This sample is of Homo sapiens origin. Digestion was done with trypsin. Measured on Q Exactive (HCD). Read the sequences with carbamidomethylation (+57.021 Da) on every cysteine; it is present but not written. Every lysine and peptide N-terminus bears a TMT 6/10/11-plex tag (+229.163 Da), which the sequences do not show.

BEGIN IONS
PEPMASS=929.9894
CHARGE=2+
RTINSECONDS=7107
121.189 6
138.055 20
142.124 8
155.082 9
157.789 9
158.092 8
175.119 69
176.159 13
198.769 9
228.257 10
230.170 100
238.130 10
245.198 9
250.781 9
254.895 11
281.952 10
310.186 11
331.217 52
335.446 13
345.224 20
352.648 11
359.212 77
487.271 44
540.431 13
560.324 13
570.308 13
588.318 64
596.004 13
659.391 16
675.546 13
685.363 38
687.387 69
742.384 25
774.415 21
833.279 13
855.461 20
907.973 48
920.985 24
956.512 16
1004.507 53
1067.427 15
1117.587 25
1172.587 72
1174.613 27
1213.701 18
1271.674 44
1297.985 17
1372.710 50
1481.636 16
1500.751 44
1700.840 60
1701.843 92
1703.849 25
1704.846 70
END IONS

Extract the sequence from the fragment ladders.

The precursor at m/z 929.9894 with charge 2+ has a neutral mass of 1857.964 Da.

y-ion ladder, read starting at the C-terminus, from H2O plus a proton (19.018):
y1 175.119: +156.101 = R
y3 345.224: +170.105 = a gap (could be A + V, or G + L/I, in either order)
y? 685.363: +340.139 = a gap that this step does not resolve
y? 742.384: +57.021 = G
y? 855.461: +113.077 = L/I
y? 956.512: +101.051 = T
y? 1172.587: +216.075 = a gap (could be D + T, or E + S, in either order)
y? 1372.710: +200.123 = a gap (could be L/I + S, or T + V, in either order)
y? 1500.751: +128.041 = Q
Last y ion to MH+: 358.22 = E with the terminal +229.16

The b series is read from the N-terminus and starts from a proton (1.007):
b1 359.212: +358.205 = E with the terminal +229.16
b2 487.271: +128.059 = Q
b3 588.318: +101.047 = T
b4 687.387: +99.069 = V
b5 774.415: +87.028 = S
b7 1004.507: +230.092 = a gap (could be E + T, or M + V, in either order)
b8 1117.587: +113.080 = L/I
b9 1174.613: +57.026 = G
b10 1271.674: +97.061 = P

Across the two ladders, b 774.415 to the complement of y 956.512: 129.05 = E
Across the two ladders, b 1271.674 to the complement of y 345.224: 243.08 = a gap (could be D + Q, or E + N, or G + W, in either order)

Reading, N- to C-terminus: EQTVSETLGP[243.08 Da][170.105 Da]R (unresolved stretches are given as masses). L is written for L/I.

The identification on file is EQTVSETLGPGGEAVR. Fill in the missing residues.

243.08 Da is GGE, whose residues add up to 243.086.
170.105 Da is AV, whose residues add up to 170.106.
The peptide's calculated mass is 1857.964 Da.

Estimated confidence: very strong, 99%
Annotation: 175.12 y1 +R, 345.22 y3 +AV, 685.36 y7, 742.38 y8 +G, 855.46 y9 +L, 956.51 y10 +T, 1172.59 y12 +SE, 1372.71 y14 +TV, 1500.75 y15 +Q, 359.21 b1 +E, 487.27 b2 +Q, 588.32 b3 +T, 687.39 b4 +V, 774.42 b5 +S, 1004.51 b7 +ET, 1117.59 b8 +L, 1174.61 b9 +G, 1271.67 b10 +P, 158.09 y1-NH3, 570.31 b3-H2O, 331.22 a1, 560.32 a3, 659.39 a4, 920.99 prec-H2O 2+, 155.08 int GP, 230.17 cleaved tag